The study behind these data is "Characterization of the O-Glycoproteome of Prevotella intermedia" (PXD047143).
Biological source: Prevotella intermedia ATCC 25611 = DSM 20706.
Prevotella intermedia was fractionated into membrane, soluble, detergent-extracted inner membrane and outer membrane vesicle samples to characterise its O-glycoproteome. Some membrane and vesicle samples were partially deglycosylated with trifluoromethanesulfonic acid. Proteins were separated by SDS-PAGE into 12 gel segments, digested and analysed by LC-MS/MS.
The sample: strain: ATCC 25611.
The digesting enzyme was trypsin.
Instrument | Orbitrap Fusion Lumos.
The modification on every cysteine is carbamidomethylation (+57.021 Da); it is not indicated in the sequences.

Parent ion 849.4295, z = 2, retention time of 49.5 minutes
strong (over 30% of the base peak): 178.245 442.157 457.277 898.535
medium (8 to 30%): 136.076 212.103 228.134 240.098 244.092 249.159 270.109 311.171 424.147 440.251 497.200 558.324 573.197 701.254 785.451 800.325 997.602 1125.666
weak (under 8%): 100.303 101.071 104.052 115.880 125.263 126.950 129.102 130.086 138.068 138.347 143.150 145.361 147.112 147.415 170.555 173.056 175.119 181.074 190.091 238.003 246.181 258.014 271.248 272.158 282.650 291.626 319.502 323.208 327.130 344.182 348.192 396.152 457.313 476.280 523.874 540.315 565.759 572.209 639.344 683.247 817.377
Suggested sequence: [-17.0265]-QQSDMQVINLTPNVK (0.99)
Modifications: cyclisation to pyroglutamate on the N-terminus; Elemental formula: C72H120N20O25S; Precursor error: -0.6 ppm
Explained peaks:
  147.112 y1
  246.181 y2
  457.277 y4
  558.324 y5
  785.451 y7
  898.535 y8
  997.602 y9
  1125.666 y10
  240.098 b2
  327.130 b3
  442.157 b4
  573.197 b5
  701.254 b6
  800.325 b7
  129.102 y1-H2O
  130.086 y1-NH3
  440.251 y4-NH3
  540.315 y5-H2O
  424.147 b4-H2O
  683.247 b6-H2O
  212.103 a2
  228.134 QV internal
  311.171 PNV internal
  101.071 Imm-Q
  104.052 Imm-M